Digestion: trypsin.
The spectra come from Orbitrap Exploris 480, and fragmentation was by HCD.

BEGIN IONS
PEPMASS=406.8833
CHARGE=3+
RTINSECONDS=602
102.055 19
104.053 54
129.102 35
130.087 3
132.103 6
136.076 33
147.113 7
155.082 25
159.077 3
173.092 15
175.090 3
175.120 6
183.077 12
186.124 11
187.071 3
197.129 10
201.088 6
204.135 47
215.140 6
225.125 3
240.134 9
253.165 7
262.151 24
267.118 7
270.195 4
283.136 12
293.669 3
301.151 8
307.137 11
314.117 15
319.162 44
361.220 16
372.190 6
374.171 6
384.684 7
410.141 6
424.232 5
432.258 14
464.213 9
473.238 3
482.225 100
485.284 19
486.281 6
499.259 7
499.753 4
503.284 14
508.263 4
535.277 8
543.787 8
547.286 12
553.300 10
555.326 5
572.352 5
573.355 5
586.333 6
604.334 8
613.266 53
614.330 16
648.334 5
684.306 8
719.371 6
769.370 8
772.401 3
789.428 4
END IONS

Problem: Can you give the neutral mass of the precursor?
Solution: The neutral mass is 1217.628 Da, from (m/z − 1.00728) × 3.

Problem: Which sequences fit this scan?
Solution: ELEKATDAVSR (99%)

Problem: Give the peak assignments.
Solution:
| m/z | ion |
|---|---|
| 175.120 | y(1) +R |
| 262.151 | y(2) +S |
| 361.220 | y(3) +V |
| 432.258 | y(4) +A |
| 547.286 | y(5) +D |
| 648.334 | y(6) +T |
| 719.371 | y(7) +A |
| 424.232 | y(8)(2+) +K |
| 225.125 | b(2)-18 |
| 553.300 | b(5)-18 |
| 769.370 | b(7)-18 |
| 102.055 | a(1) |
| 215.140 | a(2) |
Likely co-fragmented peptide: IRTNETGKDAI, 3+, precursor 406.56. Ions: y(1) 132.103, b(2) 270.195, b(4) 485.284, y(5) 503.284, y(6) 604.334, b(5) 614.330, b(7) 772.401